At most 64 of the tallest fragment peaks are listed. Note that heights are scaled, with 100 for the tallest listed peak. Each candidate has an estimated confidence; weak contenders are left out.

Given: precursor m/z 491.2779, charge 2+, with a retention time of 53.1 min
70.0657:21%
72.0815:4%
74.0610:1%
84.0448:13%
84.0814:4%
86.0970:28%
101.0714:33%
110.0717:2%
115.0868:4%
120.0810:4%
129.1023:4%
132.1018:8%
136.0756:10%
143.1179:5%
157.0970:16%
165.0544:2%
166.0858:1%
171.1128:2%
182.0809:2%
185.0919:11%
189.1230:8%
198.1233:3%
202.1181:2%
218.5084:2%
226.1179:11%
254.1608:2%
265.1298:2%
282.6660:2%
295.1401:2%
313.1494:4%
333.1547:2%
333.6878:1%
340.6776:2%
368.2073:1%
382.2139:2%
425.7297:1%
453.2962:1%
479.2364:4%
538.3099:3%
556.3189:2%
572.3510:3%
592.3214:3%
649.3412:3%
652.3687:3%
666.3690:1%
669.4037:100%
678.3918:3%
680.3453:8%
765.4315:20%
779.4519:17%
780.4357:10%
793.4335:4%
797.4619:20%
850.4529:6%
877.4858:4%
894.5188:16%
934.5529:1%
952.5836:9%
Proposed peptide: SPQPRNIGL - 0.99
Molecular formula: C42H72N14O13; Precursor error: +0.9 ppm; Intensity explained: 77%; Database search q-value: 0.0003; Protein match: Immunoglobulin superfamily member 11 (IGSF11, Q5DX21); Protein positions: 234-242; Neutral mass: 980.541 Da
Peak identities: 70.0657 is imm(P); 84.0448 is imm(Q-NH3); 86.0970 is imm(L/I); 101.0714 is imm(Q); 132.1018 is y1; 157.0970 is a2; 171.1128 is y2-H2O; 185.0919 is b2; 189.1230 is y2; 198.1233 is internal-PQ-CO; 226.1179 is internal-PQ; 254.1608 is internal-PR; 295.1401 is b3-H2O; 313.1494 is b3; 340.6776 is b6^2; 425.7297 is b8^2; 538.3099 is internal-PRNIG; 572.3510 is y5; 669.4037 is y6; 680.3453 is b6; 765.4315 is a7; 780.4357 is y7-NH3; 793.4335 is b7; 797.4619 is y7; 850.4529 is b8; 877.4858 is y8-NH3; 894.5188 is y8

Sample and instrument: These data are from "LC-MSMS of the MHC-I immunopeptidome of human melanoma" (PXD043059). The sample was taken from Homo sapiens. The sample: extract: MHC class I immunoprecipitated peptides. The peptides were measured without protease digestion. Note that the instrument was orbitrap.